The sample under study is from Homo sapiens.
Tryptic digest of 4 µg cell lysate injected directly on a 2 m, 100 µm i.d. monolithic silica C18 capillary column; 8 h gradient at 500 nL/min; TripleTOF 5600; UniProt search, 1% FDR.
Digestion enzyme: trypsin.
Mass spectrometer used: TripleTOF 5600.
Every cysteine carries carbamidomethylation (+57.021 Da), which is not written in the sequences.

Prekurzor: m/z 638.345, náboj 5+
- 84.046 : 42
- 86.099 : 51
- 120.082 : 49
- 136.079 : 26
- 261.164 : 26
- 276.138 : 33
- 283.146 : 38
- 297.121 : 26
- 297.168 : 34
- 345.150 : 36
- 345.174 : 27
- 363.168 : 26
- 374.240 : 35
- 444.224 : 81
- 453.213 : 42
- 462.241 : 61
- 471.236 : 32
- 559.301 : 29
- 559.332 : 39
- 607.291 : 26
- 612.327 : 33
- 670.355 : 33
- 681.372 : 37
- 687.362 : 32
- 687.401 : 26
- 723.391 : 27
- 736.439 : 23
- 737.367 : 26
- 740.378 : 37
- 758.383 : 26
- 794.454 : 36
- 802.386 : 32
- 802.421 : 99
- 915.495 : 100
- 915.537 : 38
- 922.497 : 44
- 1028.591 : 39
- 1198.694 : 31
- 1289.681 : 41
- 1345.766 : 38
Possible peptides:
1. FQSVPAQPGQTSPLLQYFGILLDQGQLNK (strong)
Mods: none; Chemical formula: C146H227N37O43; Calculated monoisotopic mass: 3186.6713 Da; Intensity explained: 66%; Bond coverage: 14 of 28; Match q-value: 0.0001; From protein: Clathrin heavy chain 1 (CLTC, Q00610); Location: 401-429; Precursor neutral mass: 3186.689 Da
What each peak is: imm. Q-17 = 84.046, imm. L/I = 86.099, imm. F = 120.082, imm. Y = 136.079, y2 = 261.164, b2 = 276.138, internal-QPG = 283.146, b3-18 = 345.150, b3 = 363.168, y3 = 374.240, b4-18 = 444.224, b4 = 462.241, b5 = 559.301, y5 = 559.332, b6-18 = 612.327, y6-17 = 670.355, y6 = 687.401, b7-18 = 740.378, b7 = 758.383, y7 = 802.421, y8 = 915.495, y9 = 1028.591, y11 = 1198.694, y12 = 1345.766